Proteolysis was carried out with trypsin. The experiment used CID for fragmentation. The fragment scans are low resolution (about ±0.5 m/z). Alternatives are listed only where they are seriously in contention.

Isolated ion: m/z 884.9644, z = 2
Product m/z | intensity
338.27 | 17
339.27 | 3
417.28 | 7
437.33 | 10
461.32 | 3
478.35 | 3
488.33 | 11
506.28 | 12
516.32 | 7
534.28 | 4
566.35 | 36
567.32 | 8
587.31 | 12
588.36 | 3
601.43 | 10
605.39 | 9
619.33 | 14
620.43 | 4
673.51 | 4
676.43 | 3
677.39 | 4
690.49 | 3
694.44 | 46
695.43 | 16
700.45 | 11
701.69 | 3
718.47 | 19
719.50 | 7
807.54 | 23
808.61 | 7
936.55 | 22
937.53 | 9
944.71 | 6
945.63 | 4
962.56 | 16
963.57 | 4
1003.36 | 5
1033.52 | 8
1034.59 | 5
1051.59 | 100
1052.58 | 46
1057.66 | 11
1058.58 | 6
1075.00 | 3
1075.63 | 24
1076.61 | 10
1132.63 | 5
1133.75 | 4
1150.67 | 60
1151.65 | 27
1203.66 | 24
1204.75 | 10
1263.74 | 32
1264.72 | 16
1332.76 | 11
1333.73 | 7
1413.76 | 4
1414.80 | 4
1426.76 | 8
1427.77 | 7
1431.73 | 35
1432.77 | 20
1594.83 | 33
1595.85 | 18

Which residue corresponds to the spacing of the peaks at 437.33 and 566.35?
A difference of 129.02 is observed; it matches glutamate (E), residue mass 129.04.

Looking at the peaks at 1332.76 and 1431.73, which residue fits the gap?
Gap: 98.97 | Match: valine (V) | Residue mass: 99.07

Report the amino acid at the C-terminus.
R, arginine.

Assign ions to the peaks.
- y2 +YR, 338.27
- y3 +V, 437.33
- y4 +E, 566.35
- y5 +Q, 694.44
- y6 +I, 807.54
- y7 +E, 936.55
- y8 +D, 1051.59
- y9 +V, 1150.67
- y10 +L, 1263.74
- y11 +Y, 1426.76
- b5, 506.28
- b6 +L, 619.33
- b7 +V, 718.47
- b9 +DE, 962.56
- b10 +I, 1075.63
- b11 +Q, 1203.66
- b12 +E, 1332.76
- b13 +V, 1431.73
- b14 +Y, 1594.83
- y5-H2O, 676.43
- y5-NH3, 677.39
- y8-H2O, 1033.52
- y9-H2O, 1132.63
- b5-H2O, 488.33
- b6-H2O, 601.43
- b7-H2O, 700.45
- b10-H2O, 1057.66
- b13-H2O, 1413.76
- a5, 478.35
- a7, 690.49
- y4+i, 567.32
- b6+i, 620.43
- y5+i, 695.43
- b7+i, 719.50
- y6+i, 808.61
- y7+i, 937.53
- b9+i, 963.57
- y8+i, 1052.58
- b10-H2O+i, 1058.58
- b10+i, 1076.61
- y9-H2O+i, 1133.75
- y9+i, 1151.65
- b11+i, 1204.75
- y10+i, 1264.72
- b12+i, 1333.73
- y11+i, 1427.77
- b13+i, 1432.77
- b14+i, 1595.85

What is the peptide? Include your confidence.
1) ALSAYLVDEIQEVYR (confidence 0.99)

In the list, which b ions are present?
b5, b6, b7, b9, b10, b11, b12, b13 and b14.

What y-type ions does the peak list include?
y2, y3, y4, y5, y6, y7, y8, y9, y10 and y11.